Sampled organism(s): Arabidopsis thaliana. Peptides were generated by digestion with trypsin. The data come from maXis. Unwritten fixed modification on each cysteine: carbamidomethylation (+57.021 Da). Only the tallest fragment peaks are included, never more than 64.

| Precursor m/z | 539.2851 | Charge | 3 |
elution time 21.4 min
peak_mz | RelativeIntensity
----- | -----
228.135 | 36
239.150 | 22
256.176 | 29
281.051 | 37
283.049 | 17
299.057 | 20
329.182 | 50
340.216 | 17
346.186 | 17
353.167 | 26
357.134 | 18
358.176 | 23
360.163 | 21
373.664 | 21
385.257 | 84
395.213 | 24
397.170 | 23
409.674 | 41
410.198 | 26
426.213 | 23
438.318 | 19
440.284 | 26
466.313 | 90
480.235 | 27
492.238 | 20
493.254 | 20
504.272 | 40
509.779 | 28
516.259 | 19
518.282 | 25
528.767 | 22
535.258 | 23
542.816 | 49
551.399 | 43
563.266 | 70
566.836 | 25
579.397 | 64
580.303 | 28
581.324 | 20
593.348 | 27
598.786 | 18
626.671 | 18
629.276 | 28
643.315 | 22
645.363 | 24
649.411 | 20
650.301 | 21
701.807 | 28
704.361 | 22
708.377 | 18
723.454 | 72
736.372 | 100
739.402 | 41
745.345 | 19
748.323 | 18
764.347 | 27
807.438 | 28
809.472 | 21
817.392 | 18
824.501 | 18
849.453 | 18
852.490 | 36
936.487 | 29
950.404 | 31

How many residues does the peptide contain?
It has 15 residues.

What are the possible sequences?
VRPLLSGENSSEEAK (90%)

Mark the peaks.
563.266 = y5 | 650.301 = y6 +S | 764.347 = y7 +N | 950.404 = y9 +GE | 256.176 = b2 +VR | 466.313 = b4 +PL | 579.397 = b5 +L | 723.454 = b7 +SG | 852.490 = b8 +E | 329.182 = y3-H2O | 373.664 = y7-H2O^2 | 239.150 = b2-NH3 | 649.411 = b6-NH3 | 518.282 = b10-H2O^2 | 438.318 = a4 | 551.399 = a5 | 824.501 = a8

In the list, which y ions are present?
y5, y6, y7 and y9.